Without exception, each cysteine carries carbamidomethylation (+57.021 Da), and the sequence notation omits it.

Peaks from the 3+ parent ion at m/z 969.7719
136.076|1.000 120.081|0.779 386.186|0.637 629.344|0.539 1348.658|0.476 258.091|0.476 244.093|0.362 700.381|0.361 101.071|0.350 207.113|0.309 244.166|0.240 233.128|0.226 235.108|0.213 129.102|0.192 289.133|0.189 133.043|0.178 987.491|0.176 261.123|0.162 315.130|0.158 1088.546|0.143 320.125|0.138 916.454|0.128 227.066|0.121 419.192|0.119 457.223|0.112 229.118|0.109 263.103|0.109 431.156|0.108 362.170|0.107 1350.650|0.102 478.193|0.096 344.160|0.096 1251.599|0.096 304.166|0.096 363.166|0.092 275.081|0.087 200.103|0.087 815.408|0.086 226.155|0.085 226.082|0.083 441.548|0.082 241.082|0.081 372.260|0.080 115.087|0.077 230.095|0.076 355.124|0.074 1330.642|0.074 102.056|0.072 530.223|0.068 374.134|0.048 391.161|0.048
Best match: YAQDFGVVEENCFPYTATDAPCKPK
Confidence: secure
Modifications: only the fixed ones; Explained intensity: 92%; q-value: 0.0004; Protein's organism: Rattus norvegicus; Observed mass: 2906.294 Da; Order taken from the database: Y1-A2, F5-F13, P21-C22, P24-K25
Interpreted peaks: 244.166 y_2, 372.260 y_3, 629.344 y_5, 700.381 y_6, 815.408 y_7, 916.454 y_8, 987.491 y_9, 1088.546 y_10, 1251.599 y_11, 1348.658 y_12, 235.108 b_2, 363.166 b_3, 478.193 b_4, 129.102 y_1-H2O, 226.155 y_2-H2O, 1330.642 y_12-H2O, 207.113 a_2, 200.103 internal AQ, 229.118 internal VE, 230.095 internal PC-CO, 233.128 internal PY-CO, 244.093 internal QD, 258.091 internal PC, 261.123 internal PY, 263.103 internal DF, 275.081 internal NC, 289.133 internal CK, 304.166 internal FGV, 315.130 internal AQD, 320.125 internal DFG, 344.160 internal PYT-H2O, 362.170 internal PYT, 386.186 internal PCK, 391.161 internal QDF, 419.192 internal DFGV, 457.223 internal APCK, 101.071 imm. Q, 102.056 imm. E, 120.081 imm. F, 133.043 imm. C(cam), 136.076 imm. Y

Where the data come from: In terms of species, the sample is from Rattus norvegicus. The study defines the protein composition of scent marks deposited by female rats and compares it with voided urine and clitoral gland extracts to identify the tissue origin of scent proteins. Samples come from Brown Norway and Wistar Han laboratory females and from wild-caught females, and were analysed by label-free quantitative proteomics. Conditions of this sample: method: nanoLC-MS/MS, data-dependent acquisition, label-free. The sample was digested using trypsin.